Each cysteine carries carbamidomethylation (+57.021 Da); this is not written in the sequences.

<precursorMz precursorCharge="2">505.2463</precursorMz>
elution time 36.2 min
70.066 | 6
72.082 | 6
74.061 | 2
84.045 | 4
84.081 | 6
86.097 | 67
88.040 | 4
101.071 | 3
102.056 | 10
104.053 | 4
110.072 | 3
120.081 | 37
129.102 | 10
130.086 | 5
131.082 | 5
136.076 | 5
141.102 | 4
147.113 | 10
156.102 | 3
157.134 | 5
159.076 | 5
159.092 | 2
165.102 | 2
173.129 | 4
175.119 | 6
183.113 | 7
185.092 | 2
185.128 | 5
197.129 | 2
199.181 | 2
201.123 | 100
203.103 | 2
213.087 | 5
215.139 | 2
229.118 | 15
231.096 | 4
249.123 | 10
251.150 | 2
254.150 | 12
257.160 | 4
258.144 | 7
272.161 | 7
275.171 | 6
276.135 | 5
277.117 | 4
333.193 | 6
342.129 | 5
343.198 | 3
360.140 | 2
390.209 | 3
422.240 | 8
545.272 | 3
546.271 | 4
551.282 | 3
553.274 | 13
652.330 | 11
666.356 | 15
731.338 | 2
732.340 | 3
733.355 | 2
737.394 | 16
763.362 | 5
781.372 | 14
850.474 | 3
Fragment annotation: 147.113: y1 +K, 275.171: y2 +Q, 422.240: y3 +F, 551.282: y4 +E, 652.330: y5 +T, 781.372: y6 +E, 229.118: b2 +DL, 129.102: y1-H2O, 130.086: y1-NH3, 257.160: y2-H2O, 258.144: y2-NH3, 763.362: y6-H2O, 88.040: a1, 201.123: a2, 203.103: int(ET-CO), 213.087: int(ET-H2O), 231.096: int(ET), 249.123: int(EF-CO), 276.135: int(FQ), 277.117: int(EF), 342.129: int(ETE-H2O), 360.140: int(ETE), 74.061: Imm-T, 84.045: Imm-E-H2O, 84.081: Imm-K-NH3, 86.097: Imm-L/I, 101.071: Imm-Q, 102.056: Imm-E, 120.081: Imm-F
Putative peptide: DLETEFQK (99%)
Modifications: none
Elemental formula: C44H68N10O17
Precursor error: +1.6 ppm
Protein: Peptidase, M3 (Thimet oligopeptidase) family (MXAN_7104, Q1CWK6)
Position in protein: 588-595
Protein's organism: Myxococcus xanthus
Neutral mass: 1008.478 Da
Order not fixed by the main ion series: D1-L2

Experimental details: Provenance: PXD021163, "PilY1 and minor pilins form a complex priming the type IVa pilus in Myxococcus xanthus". The origin of the sample is Myxococcus xanthus DK 1622. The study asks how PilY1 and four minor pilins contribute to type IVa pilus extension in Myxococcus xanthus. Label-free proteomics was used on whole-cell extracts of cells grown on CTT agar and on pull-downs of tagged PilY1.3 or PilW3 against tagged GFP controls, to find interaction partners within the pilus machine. The sample: strain: DK1622 derivative. The protein sample was treated with trypsin for digestion. The mass spectrometer was Q Exactive.